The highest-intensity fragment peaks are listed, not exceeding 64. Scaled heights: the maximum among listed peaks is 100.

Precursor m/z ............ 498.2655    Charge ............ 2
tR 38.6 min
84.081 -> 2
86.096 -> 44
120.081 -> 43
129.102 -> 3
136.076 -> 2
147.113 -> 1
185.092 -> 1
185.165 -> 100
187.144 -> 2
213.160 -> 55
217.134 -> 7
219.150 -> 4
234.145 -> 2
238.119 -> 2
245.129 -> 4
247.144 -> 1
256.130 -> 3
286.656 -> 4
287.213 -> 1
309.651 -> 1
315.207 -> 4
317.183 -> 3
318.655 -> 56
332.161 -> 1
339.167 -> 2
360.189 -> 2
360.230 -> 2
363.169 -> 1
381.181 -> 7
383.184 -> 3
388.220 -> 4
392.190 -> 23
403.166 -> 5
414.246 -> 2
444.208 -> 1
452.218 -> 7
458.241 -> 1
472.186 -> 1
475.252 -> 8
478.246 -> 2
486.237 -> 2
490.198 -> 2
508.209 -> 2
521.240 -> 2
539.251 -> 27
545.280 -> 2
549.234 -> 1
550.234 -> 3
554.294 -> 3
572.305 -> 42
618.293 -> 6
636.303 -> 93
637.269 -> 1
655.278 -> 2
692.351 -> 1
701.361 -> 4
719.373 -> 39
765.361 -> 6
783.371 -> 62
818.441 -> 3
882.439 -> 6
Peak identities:
  84.081 imm(K-NH3)
  86.096 imm(L/I)
  120.081 imm(F)
  129.102 y1-H2O
  147.113 y1
  185.092 int PS
  185.165 a2
  213.160 b2
  217.134 int FP-CO
  219.150 int VF-CO
  234.145 y2
  238.119 int PSA-H2O
  245.129 int FP
  247.144 int VF
  256.130 int PSA
  286.656 y6-CH4SO^2
  309.651 y6-H2O^2
  317.183 y3-CH4SO
  318.655 y6^2
  332.161 int FPS
  360.189 y7-CH4SO^2
  360.230 b3
  363.169 y3-H2O
  381.181 y3
  383.184 y7-H2O^2
  388.220 y4-CH4SO
  392.190 y7^2
  403.166 int PSAM(ox)
  452.218 y4
  475.252 y5-CH4SO
  490.198 int PSAM(ox)S
  521.240 y5-H2O
  539.251 y5
  572.305 y6-CH4SO
  618.293 y6-H2O
  636.303 y6
  719.373 y7-CH4SO
  765.361 y7-H2O
  783.371 y7
  818.441 y8-CH4SO
  882.439 y8
Matches:
* IVFPSAM(ox)SK: high
Chemical formula: C45H74N10O13S; Precursor mass error: +0.7 ppm; Explained intensity: 95%; Bond coverage: 8 of 8; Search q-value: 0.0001; Taxon: Pisum sativum; Precursor neutral mass: 994.516 Da; Stretches of unproven order: none

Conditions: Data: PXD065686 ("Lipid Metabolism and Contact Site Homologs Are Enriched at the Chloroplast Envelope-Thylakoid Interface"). The biological material was derived from Lathyrus oleraceus. The sample: material: chloroplast membrane fraction; extract: sucrose gradient membrane fraction, in-gel tryptic digest. Proteolysis was carried out with trypsin. Acquisition was done on Orbitrap Eclipse.